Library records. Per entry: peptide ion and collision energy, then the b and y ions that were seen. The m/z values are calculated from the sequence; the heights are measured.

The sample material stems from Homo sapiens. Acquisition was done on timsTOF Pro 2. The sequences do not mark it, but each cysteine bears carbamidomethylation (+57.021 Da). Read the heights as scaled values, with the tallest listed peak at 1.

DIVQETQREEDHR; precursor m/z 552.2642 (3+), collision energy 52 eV
• <175.119, 0.204> <y1>
• <229.118, 0.219> <b2>
• <312.178, 1.000> <y2>
• <328.187, 0.128> <b3>
• <427.205, 0.253> <y3>
• <485.228, 0.079> <y7++>
• <535.752, 0.200> <y8++>
• <556.247, 0.260> <y4>
• <600.274, 0.287> <y9++>
• <664.303, 0.264> <y10++>
• <685.290, 0.449> <y5>
• <713.837, 0.472> <y11++>

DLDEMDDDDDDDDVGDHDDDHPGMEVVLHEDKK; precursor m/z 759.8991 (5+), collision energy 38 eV
• <147.113, 0.806> <y1>
• <229.118, 1.000> <b2>
• <275.208, 0.152> <y2>
• <344.145, 0.110> <b3>
• <390.235, 0.126> <y3>
• <473.188, 0.117> <b4>
• <519.277, 0.242> <y4>
• <604.228, 0.165> <b5>
• <656.336, 0.339> <y5>
• <769.420, 0.225> <y6>
• <834.282, 0.053> <b7>
• <868.489, 0.108> <y7>
• <967.557, 0.051> <y8>
• <1096.600, 0.154> <y9>
• <1179.363, 0.048> <b10>
• <1227.640, 0.117> <y10>
• <1284.662, 0.104> <y11>
• <1294.390, 0.073> <b11>
• <1381.714, 0.086> <y12>
• <1409.417, 0.128> <b12>
• <1680.534, 0.134> <b15>
• <1748.827, 0.130> <y15>
• <1863.854, 0.073> <y16>

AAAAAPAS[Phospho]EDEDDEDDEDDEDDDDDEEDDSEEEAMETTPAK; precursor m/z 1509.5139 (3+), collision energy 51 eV
• <143.081, 0.438> <b2>
• <147.113, 1.000> <y1>
• <214.119, 0.379> <b3>
• <285.156, 0.468> <b4>
• <315.203, 0.521> <y3>
• <356.193, 0.343> <b5>
• <416.250, 0.402> <y4>
• <453.246, 0.107> <b6>
• <517.298, 0.681> <y5>
• <524.283, 0.598> <b7>
• <646.341, 0.432> <y6>
• <777.381, 0.592> <y7>
• <820.324, 0.225> <b9>
• <848.418, 0.302> <y8>
• <935.351, 0.331> <b10>
• <977.461, 0.444> <y9>
• <1064.393, 0.290> <b11>
• <1106.503, 0.355> <y10>
• <1179.420, 0.053> <b12>
• <1235.546, 0.302> <y11>
• <1257.951, 0.426> <y22++>
• <1294.447, 0.201> <b13>
• <1322.578, 0.373> <y12>
• <1423.490, 0.426> <b14>
• <1437.605, 0.154> <y13>
• <1495.013, 0.674> <y26++>
• <1538.517, 0.124> <b15>
• <1552.632, 0.308> <y14>
• <1653.544, 0.136> <b16>
• <1674.561, 0.231> <y29++>
• <1681.675, 0.195> <y15>
• <1782.586, 0.314> <b17>
• <1796.596, 0.124> <y31++>
• <1810.717, 0.266> <y16>
• <1925.744, 0.237> <y17>

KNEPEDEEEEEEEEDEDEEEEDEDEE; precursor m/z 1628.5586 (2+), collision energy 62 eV
• <372.188, 1.000> <b3>
• <392.130, 0.385> <y3>
• <469.241, 0.412> <b4>
• <521.173, 0.439> <y4>
• <598.283, 0.331> <b5>
• <636.200, 0.061> <y5>
• <713.310, 0.344> <b6>
• <765.242, 0.453> <y6>
• <842.353, 0.291> <b7>
• <894.285, 0.344> <y7>
• <971.395, 0.581> <b8>
• <1023.327, 0.399> <y8>
• <1100.438, 0.480> <b9>
• <1152.370, 0.122> <y9>
• <1229.480, 0.311> <b10>
• <1267.397, 0.236> <y10>
• <1358.523, 0.297> <b11>
• <1396.439, 0.236> <y11>
• <1487.566, 0.358> <b12>
• <1511.466, 0.311> <y12>
• <1616.608, 0.263> <b13>
• <1640.509, 0.061> <y13>
• <1745.651, 0.338> <b14>
• <1769.552, 0.061> <y14>
• <1860.678, 0.230> <b15>
• <1989.720, 0.318> <b16>

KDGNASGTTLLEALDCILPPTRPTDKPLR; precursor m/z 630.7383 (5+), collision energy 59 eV
• <208.100, 0.251> <b4++>
• <301.151, 0.239> <b3>
• <385.256, 0.239> <y3>
• <415.194, 0.149> <b4>
• <473.235, 0.257> <b10++>
• <486.231, 0.125> <b5>
• <513.351, 0.939> <y4>
• <542.317, 0.222> <y9++>
• <573.263, 0.286> <b6>
• <590.844, 0.064> <y10++>
• <630.284, 0.233> <b7>
• <639.370, 1.000> <y11++>
• <695.912, 0.251> <y12++>
• <731.332, 0.128> <b8>
• <826.478, 0.111> <y7>
• <832.380, 0.058> <b9>
• <832.469, 0.242> <y14++>
• <889.983, 0.245> <y15++>
• <945.464, 0.207> <b10>
• <946.525, 0.117> <y16++>
• <982.043, 0.192> <y17++>
• <1046.565, 0.169> <y18++>
• <1058.548, 0.143> <b11>
• <1260.696, 0.134> <y22++>

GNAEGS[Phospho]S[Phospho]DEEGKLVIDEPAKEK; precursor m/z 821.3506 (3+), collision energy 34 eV
• <147.113, 0.296> <y1>
• <172.072, 1.000> <b2>
• <243.109, 0.135> <b3>
• <276.155, 0.294> <y2>
• <372.151, 0.115> <b4>
• <404.250, 0.147> <y3>
• <465.251, 0.159> <y8++>
• <475.287, 0.119> <y4>
• <571.327, 0.083> <y10++>
• <572.340, 0.488> <y5>
• <663.885, 0.073> <y12++>
• <701.383, 0.139> <y6>
• <717.745, 0.109> <b13++>
• <816.410, 0.097> <y7>
• <850.441, 0.190> <y15++>
• <929.494, 0.224> <y8>
• <1028.562, 0.133> <y9>
• <1141.646, 0.143> <y10>
• <1145.990, 0.149> <y20++>
• <1269.741, 0.048> <y11>
• <1326.763, 0.111> <y12>
• <1455.805, 0.099> <y13>
• <1699.875, 0.071> <y15>

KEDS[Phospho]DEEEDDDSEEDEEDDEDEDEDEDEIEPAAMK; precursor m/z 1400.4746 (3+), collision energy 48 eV
• <147.113, 0.548> <y1>
• <258.145, 0.100> <b2>
• <278.153, 0.117> <y2>
• <349.190, 0.232> <y3>
• <373.172, 0.107> <b3>
• <420.228, 0.107> <y4>
• <517.280, 1.000> <y5>
• <540.170, 0.039> <b4>
• <579.180, 0.078> <b9++>
• <646.323, 0.451> <y6>
• <655.197, 0.096> <b5>
• <759.407, 0.142> <y7>
• <784.240, 0.014> <b6>
• <802.244, 0.078> <b13++>
• <868.346, 0.041> <y15++>
• <888.450, 0.088> <y8>
• <913.282, 0.239> <b7>
• <924.279, 0.074> <b15++>
• <932.867, 0.041> <y16++>
• <988.800, 0.159> <b16++>
• <990.381, 0.074> <y17++>
• <1003.477, 0.168> <y9>
• <1042.325, 0.184> <b8>
• <1132.519, 0.065> <y10>
• <1157.352, 0.055> <b9>
• <1168.348, 0.137> <b19++>
• <1234.450, 0.014> <y21++>
• <1247.546, 0.014> <y11>
• <1272.379, 0.026> <b10>
• <1290.383, 0.055> <b21++>
• <1298.972, 0.083> <y22++>
• <1354.904, 0.061> <b22++>
• <1376.589, 0.126> <y12>
• <1387.406, 0.067> <b11>
• <1407.009, 0.013> <y24++>
• <1412.418, 0.055> <b23++>
• <1464.523, 0.013> <y25++>
• <1474.438, 0.074> <b12>
• <1491.616, 0.109> <y13>
• <1534.452, 0.074> <b25++>
• <1579.550, 0.042> <y27++>
• <1598.974, 0.072> <b26++>
• <1603.480, 0.026> <b13>
• <1620.658, 0.064> <y14>
• <1656.487, 0.054> <b27++>
• <1721.008, 0.148> <b28++>
• <1732.523, 0.083> <b14>
• <1735.685, 0.042> <y15>
• <1773.113, 0.068> <y30++>
• <1777.551, 0.087> <b29++>
• <1847.550, 0.083> <b15>
• <1864.728, 0.046> <y16>
• <1971.640, 0.067> <y33++>
• <1976.592, 0.045> <b16>
• <1979.755, 0.072> <y17>

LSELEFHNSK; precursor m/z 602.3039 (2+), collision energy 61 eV
• <234.145, 0.163> <y2>
• <348.188, 0.519> <y3>
• <485.247, 0.378> <y4>
• <572.293, 0.244> <b5>
• <632.315, 0.541> <y5>
• <761.358, 1.000> <y6>
• <856.420, 0.067> <b7>
• <874.442, 0.156> <y7>
• <1003.484, 0.415> <y8>
• <1090.516, 0.363> <y9>

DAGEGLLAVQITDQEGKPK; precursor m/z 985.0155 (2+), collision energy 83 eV
• <187.071, 0.172> <b2>
• <244.093, 1.000> <b3>
• <244.166, 0.275> <y2>
• <372.261, 0.160> <y3>
• <373.135, 0.294> <b4>
• <429.282, 0.183> <y4>
• <430.157, 0.604> <b5>
• <543.241, 0.482> <b6>
• <558.325, 0.165> <y5>
• <656.325, 0.219> <b7>
• <686.383, 0.313> <y6>
• <727.362, 0.273> <b8>
• <801.410, 0.139> <y7>
• <826.430, 0.242> <b9>
• <902.458, 0.346> <y8>
• <954.489, 0.064> <b10>
• <1015.542, 0.148> <y9>
• <1067.573, 0.132> <b11>
• <1143.600, 0.598> <y10>
• <1242.669, 0.308> <y11>
• <1313.706, 0.824> <y12>
• <1411.706, 0.120> <b14>
• <1426.790, 0.280> <y13>
• <1539.874, 0.094> <y14>
• <1540.749, 0.042> <b15>
• <1596.896, 0.021> <y15>

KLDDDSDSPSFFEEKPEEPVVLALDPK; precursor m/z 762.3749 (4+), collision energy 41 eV
• <147.113, 1.000> <y1>
• <244.166, 0.189> <y2>
• <472.240, 0.069> <b4>
• <472.277, 0.105> <y4>
• <543.314, 0.022> <y5>
• <656.398, 0.078> <y6>
• <742.315, 0.096> <b13++>
• <755.466, 0.174> <y7>
• <789.326, 0.223> <b7>
• <876.358, 0.142> <b8>
• <1060.443, 0.047> <b10>

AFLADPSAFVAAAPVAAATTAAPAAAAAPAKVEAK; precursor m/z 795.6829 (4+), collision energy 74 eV
• <218.150, 0.342> <y2>
• <219.113, 0.256> <b2>
• <332.197, 0.500> <b3>
• <347.193, 0.311> <y3>
• <446.261, 0.268> <y4>
• <518.261, 0.366> <b5>
• <574.356, 0.390> <y5>
• <597.846, 0.140> <y13++>
• <633.364, 0.390> <y14++>
• <645.393, 0.195> <y6>
• <668.883, 0.567> <y15++>
• <702.346, 0.476> <b7>
• <742.446, 1.000> <y7>
• <773.383, 0.732> <b8>
• <805.449, 0.402> <y18++>
• <813.483, 0.329> <y8>
• <840.968, 0.659> <y19++>
• <876.486, 0.342> <y20++>
• <884.520, 0.488> <y9>
• <920.451, 0.073> <b9>
• <955.557, 0.323> <y10>
• <1019.520, 0.256> <b10>
• <1026.594, 0.256> <y11>
• <1090.557, 0.183> <b11>
• <1097.631, 0.396> <y12>
• <1161.594, 0.226> <b12>
• <1194.684, 0.884> <y13>
• <1232.631, 0.323> <b13>
• <1265.721, 0.433> <y14>
• <1336.758, 0.116> <y15>
• <1437.806, 0.287> <y16>
• <1609.891, 0.219> <y18>
• <1680.928, 0.299> <y19>
• <1751.965, 0.219> <y20>
• <1948.086, 0.213> <y22>